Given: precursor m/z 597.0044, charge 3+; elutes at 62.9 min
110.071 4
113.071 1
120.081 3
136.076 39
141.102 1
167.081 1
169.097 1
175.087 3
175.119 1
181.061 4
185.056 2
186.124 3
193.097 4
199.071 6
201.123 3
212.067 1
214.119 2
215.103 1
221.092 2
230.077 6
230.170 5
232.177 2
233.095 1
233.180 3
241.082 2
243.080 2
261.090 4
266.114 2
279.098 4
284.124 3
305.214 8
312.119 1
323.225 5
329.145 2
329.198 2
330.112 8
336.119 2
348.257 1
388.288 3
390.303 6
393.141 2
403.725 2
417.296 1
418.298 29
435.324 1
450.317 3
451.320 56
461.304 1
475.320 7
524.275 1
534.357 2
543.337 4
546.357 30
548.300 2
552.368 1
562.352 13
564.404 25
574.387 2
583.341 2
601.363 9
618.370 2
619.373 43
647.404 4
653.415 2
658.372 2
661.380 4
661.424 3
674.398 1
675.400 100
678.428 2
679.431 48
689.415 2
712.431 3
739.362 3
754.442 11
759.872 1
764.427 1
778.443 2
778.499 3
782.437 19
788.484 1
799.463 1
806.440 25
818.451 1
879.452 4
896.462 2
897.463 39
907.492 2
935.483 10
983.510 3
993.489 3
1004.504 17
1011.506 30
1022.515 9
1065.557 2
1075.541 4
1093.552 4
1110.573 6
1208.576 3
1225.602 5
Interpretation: (tmtpro)-IGSGYDNVDIK(tmtpro) [99%]
Explained intensity: 57%
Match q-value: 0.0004
Protein: C-terminal-binding protein 2 (Ctbp2, Q9EQH5)
Position in protein: 104-114
Protein's organism: Rattus norvegicus
Observed mass: 1787.991 Da
Stretches of unproven order: none
Fragment ions:
- y1, 451.320
- y2, 564.404
- y3, 679.431
- y4, 778.499
- b1, 418.298
- b2, 475.320
- b3, 562.352
- b4, 619.373
- b5, 782.437
- b6, 897.463
- b7, 1011.506
- b8, 1110.573
- b9, 1225.602
- y3-H2O, 661.424
- b4-H2O, 601.363
- b5-H2O, 764.427
- b6-H2O, 879.452
- b7-H2O, 993.489
- b8-NH3, 1093.552
- b9-NH3, 1208.576
- a1, 390.303
- a3, 534.357
- a5, 754.442
- a7, 983.510
- NV-CO internal, 186.124
- GY-CO internal, 193.097
- NV internal, 214.119
- VD internal, 215.103
- GY internal, 221.092
- DN internal, 230.077
- YD internal, 279.098
- DNV internal, 329.145
- GYD internal, 336.119
- YDN internal, 393.141
- Imm-Y, 136.076
- intact tag, 305.214

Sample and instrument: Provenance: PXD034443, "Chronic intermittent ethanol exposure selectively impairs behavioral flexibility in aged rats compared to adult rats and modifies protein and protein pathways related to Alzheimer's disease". This sample is of Rattus norvegicus origin. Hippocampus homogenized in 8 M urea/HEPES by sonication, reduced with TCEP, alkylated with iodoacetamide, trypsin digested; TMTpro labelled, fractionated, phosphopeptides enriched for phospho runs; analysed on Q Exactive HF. Conditions of this sample: material: hippocampus; time: aged (70 weeks old at start); tmt mix: ethanol gavage and water gavage rats; fraction: 1. Enzyme: trypsin. MS instrument: Q Exactive HF.